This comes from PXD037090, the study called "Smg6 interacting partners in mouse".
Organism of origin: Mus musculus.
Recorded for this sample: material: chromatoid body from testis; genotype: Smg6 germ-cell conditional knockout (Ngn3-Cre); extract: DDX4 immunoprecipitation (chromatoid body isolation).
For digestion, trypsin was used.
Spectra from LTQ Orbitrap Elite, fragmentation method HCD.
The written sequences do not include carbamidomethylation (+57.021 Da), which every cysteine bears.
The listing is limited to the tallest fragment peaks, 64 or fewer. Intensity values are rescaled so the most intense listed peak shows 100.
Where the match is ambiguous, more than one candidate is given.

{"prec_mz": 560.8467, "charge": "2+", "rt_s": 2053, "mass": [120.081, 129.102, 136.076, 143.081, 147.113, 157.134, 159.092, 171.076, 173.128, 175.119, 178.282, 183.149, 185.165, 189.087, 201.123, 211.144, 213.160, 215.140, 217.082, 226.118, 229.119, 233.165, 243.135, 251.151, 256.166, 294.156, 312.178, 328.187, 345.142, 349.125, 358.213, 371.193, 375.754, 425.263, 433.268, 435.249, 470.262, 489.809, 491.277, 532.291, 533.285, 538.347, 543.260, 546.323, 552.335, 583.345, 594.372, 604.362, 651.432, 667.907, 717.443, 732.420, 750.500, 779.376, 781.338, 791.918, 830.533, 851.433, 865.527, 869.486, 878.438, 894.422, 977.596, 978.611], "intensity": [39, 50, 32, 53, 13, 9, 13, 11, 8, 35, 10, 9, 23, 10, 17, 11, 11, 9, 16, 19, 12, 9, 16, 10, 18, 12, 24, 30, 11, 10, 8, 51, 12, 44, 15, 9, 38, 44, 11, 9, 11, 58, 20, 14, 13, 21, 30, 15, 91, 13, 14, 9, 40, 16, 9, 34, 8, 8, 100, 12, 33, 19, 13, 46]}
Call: (+43.01)-VLDVLLLHR
Est. probability: 90%
Molecular formula: C51H89N15O13 | Monoisotopic mass: 1119.6764 Da | Error: +2.2 ppm | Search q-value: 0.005 | Protein match: Tudor domain-containing protein 6 (Tdrd6, P61407) | Neutral mass: 1119.679 Da | Order taken from the database: none
Ions assigned:
175.12  y1
312.18  y2
425.26  y3
538.35  y4
651.43  y5
750.50  y6
375.75  y6(2+)
865.53  y7
433.27  y7(2+)
978.61  y8
489.81  y8(2+)
143.08  b1
256.17  b2
371.19  b3
470.26  b4
583.35  b5
552.34  p-NH3(2+)
185.17  internal VL-CO
201.12  internal LD-CO
213.16  internal VL
229.12  internal LD
251.15  internal LH
328.19  internal LDV